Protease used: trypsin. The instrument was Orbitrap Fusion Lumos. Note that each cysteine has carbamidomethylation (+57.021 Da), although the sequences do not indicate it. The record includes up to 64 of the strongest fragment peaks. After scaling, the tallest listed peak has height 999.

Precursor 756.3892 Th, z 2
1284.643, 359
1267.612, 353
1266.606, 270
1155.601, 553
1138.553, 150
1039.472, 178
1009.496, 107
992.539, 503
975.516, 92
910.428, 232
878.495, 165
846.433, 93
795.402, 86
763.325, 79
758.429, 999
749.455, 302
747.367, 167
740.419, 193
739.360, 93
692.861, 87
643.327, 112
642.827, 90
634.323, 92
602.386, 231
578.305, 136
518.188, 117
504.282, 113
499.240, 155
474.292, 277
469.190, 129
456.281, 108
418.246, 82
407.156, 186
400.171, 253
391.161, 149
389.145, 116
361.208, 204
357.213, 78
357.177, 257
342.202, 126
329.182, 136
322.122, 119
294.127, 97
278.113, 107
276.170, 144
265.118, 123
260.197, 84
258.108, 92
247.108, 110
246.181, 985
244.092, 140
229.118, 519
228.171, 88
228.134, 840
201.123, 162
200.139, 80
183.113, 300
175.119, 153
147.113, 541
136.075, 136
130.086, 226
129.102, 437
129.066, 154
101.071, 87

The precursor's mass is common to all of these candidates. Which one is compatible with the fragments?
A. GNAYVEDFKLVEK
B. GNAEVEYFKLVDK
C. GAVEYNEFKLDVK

The answer is C, GAVEYNEFKLDVK. Matching b and y ions: 3 for A, 6 for B and 17 for C.

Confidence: 0.99
Marked peaks: y2 246.181, b3 228.134, y9 1155.601, y1 147.113, VE internal 229.118, y8 992.539, y1-H2O 129.102, y10 1284.643, y10-NH3 1267.612, y6 749.455, y4 474.292, b11 1266.606, b4 357.177, y5 602.386, y1-NH3 130.086, y3 361.208, EYN internal 407.156, y7 878.495, VE-CO internal 201.123, b2 129.066, NEF internal 391.161, FK internal 276.170, NE internal 244.092, y9++ 578.305, a4 329.182, immonium Y 136.075, EYN-H2O internal 389.145, FKLD internal 504.282, y10++ isotope 643.327, y4-H2O 456.281, YN internal 278.113, y8-NH3 975.516, y10++ 642.827, y2-H2O 228.171, a2 101.071, a3 200.139, b7 763.325, KLD internal 357.213